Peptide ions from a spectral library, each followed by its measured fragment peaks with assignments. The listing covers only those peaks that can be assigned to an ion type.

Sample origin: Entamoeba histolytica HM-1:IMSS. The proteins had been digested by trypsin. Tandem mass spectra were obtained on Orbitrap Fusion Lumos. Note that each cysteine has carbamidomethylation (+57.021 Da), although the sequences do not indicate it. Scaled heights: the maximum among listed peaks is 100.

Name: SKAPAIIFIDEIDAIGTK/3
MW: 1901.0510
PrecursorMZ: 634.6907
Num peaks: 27
169.097 12 int AP
217.082 10 int DE-CO
229.118 15 int ID
233.165 35 int IF-CO
242.151 10 int AIG
245.078 15 int DE
261.160 11 int IF
282.182 26 int PAI
300.155 11 int IDA
305.182 46 y3
341.218 10 b7(2+)
353.218 12 int APAI
358.161 12 int IDE
395.265 9 int PAII
418.267 16 y4
455.261 17 b5
489.305 23 y5
542.335 10 int PAIIF
568.345 70 b6
604.329 47 y6
681.429 73 b7
717.413 32 y7
828.504 33 b8
846.456 32 y8
961.483 100 y9
1074.561 33 y10
1221.636 19 y11
Certainty: 99%

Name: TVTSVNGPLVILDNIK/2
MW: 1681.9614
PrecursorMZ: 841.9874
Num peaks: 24
171.077 10 int TS-H2O
173.128 90 a2
189.087 15 int TS
201.123 87 b2
260.197 6 y2
284.161 6 b3-H2O
302.171 17 b3
371.193 45 b4-H2O
374.240 15 y3
389.203 11 b4
402.199 7 int TSVN
470.261 17 b5-H2O
489.267 21 y4
602.352 39 y5
715.434 54 y6
814.502 21 y7
1024.639 45 y9
1081.660 64 y10
1178.684 13 y11-NH3
1195.704 100 y11
1277.742 6 y12-NH3
1294.766 15 y12
1381.806 21 y13
1482.854 17 y14
Certainty: 99%

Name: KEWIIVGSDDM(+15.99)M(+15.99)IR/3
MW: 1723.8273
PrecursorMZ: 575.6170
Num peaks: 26
175.119 46 y1
240.134 14 b2-H2O
258.145 24 b2
272.175 17 int WI-CO
288.203 16 y2
300.171 17 int WI
429.214 13 int EWI
435.239 14 y3
444.224 13 b3
469.689 12 y8-H2O(2+)
518.275 17 y4-CH4SO
529.313 17 a4
557.308 100 b4
582.273 17 y4
633.302 26 y5-CH4SO
642.397 26 a5
670.392 99 b5
697.301 27 y5
748.328 22 y6-CH4SO
812.326 20 y6
835.360 18 y7-CH4SO
892.382 70 y8-CH4SO
899.360 13 y7
938.370 14 y8-H2O
956.380 55 y8
1055.448 11 y9
Certainty: 99%